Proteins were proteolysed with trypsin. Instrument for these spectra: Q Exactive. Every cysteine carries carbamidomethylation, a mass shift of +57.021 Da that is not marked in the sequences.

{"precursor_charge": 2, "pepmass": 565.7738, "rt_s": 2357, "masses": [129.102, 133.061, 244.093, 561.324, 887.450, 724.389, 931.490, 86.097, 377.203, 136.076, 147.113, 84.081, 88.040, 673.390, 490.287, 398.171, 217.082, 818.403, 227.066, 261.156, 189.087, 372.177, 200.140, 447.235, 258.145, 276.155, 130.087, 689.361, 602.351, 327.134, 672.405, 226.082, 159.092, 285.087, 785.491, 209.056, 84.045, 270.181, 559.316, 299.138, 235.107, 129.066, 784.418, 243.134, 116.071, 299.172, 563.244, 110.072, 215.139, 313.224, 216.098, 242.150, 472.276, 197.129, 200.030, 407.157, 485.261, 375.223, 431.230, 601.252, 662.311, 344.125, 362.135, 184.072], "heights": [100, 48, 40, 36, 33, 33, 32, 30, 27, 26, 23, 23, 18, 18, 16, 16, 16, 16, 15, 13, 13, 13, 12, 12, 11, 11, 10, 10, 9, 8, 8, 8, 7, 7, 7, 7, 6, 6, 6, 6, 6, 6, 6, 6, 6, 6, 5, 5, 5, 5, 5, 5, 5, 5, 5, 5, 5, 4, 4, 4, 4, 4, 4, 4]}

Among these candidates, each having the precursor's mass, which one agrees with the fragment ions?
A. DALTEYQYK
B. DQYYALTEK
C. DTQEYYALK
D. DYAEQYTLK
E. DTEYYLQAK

Which one? B, DQYYALTEK. The number of matched b and y ions is 1 for A, 9 for B, 2 for C, 1 for D and 2 for E.

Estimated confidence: 0.99
Ions assigned: y(1) (147.113), y(2) (276.155), y(3) (377.203), y(4) (490.287), y(5) (561.324), y(6) (724.389), y(7) (887.450), b(2) (244.093), b(3) (407.157), y(1)-H2O (129.102), y(1)-NH3 (130.087), y(2)-H2O (258.145), y(4)-H2O (472.276), b(2)-H2O (226.082), b(2)-NH3 (227.066), a(1) (88.040), a(2) (216.098), LT-H2O internal (197.129), LT internal (215.139), YA internal (235.107), YY-CO internal (299.138), YY internal (327.134), YYA internal (398.171), Imm-E-H2O (84.045), Imm-K-NH3 (84.081), Imm-L/I (86.097), Imm-Y (136.076)